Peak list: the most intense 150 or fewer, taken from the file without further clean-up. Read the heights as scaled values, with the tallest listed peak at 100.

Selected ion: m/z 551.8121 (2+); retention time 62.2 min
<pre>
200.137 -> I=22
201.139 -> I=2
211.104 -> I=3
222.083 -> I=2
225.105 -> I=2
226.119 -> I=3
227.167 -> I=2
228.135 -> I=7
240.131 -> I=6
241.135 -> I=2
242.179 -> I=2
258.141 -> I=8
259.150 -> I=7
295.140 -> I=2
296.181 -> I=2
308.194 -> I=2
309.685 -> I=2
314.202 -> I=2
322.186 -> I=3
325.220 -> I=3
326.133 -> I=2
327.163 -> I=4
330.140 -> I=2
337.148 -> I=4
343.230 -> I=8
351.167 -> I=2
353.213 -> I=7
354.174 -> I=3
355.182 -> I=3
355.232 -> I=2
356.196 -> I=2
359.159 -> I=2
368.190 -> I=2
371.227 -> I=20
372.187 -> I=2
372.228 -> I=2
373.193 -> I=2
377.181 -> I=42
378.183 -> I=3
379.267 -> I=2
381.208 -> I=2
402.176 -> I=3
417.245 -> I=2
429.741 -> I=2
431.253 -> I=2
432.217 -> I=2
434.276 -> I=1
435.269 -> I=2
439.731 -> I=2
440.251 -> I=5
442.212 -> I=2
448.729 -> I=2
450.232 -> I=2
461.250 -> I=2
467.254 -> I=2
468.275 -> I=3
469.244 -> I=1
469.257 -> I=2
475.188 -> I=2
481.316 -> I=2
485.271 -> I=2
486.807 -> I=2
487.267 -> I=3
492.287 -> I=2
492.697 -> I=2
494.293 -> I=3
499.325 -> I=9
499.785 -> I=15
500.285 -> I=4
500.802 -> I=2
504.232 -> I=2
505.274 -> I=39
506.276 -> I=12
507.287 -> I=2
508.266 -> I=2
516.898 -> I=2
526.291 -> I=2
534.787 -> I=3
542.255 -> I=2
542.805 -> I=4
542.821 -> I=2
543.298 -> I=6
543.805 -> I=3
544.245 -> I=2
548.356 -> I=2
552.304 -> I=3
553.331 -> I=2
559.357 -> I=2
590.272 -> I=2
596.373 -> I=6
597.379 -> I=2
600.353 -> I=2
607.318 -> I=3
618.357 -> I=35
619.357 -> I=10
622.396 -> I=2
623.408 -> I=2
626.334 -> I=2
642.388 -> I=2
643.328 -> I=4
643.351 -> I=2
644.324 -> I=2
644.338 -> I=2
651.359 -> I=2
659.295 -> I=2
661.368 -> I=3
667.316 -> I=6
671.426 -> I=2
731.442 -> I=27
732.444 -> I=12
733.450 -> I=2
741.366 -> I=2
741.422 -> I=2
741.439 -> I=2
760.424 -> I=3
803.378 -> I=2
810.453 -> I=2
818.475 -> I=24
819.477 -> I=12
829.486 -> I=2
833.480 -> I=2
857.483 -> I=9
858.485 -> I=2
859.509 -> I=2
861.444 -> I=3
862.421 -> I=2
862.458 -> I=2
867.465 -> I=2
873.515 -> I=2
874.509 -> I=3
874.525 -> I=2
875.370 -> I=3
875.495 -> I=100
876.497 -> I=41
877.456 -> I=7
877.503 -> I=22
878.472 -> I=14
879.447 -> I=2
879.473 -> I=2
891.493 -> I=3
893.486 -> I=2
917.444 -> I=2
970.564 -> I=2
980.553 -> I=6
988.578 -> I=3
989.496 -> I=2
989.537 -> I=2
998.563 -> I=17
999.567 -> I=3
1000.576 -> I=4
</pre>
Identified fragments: 377.181: y4 | 505.274: y5 | 618.357: y6 | 309.685: y6++ | 731.442: y7 | 818.475: y8 | 875.495: y9 | 988.578: y10 | 228.135: b2 | 372.187: b4 | 485.271: b5 | 857.483: y9-H2O | 429.741: y9-NH3++ | 970.564: y10-H2O | 211.104: b2-NH3 | 354.174: b4-H2O | 200.137: a2 | 542.805: parent-H2O++ | 543.298: parent-NH3++ | 371.227: int LGSL | 201.139: a2 M+1 | 372.228: int LGSL M+1 | 378.183: y4 M+1 | 506.276: y5 M+1 | 619.357: y6 M+1 | 732.444: y7 M+1 | 733.450: y7 M+2 | 819.477: y8 M+1 | 858.485: y9-H2O M+1 | 876.497: y9 M+1 | 877.503: y9 M+2
Ranking:
* NLGSLLKPGGF (prob. 0.99)
Calculated monoisotopic mass: 1101.6182 Da
Mass error: -7.8 ppm
Cleavages seen: 7 of 10
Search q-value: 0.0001
Specificity: one end was not made by the enzyme

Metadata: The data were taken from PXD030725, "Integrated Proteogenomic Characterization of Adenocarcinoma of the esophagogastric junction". The sample was prepared from Homo sapiens. Conditions of this sample: material: esophagogastric junction tissue. The protein sample was treated with trypsin for digestion. Acquired on autoflex.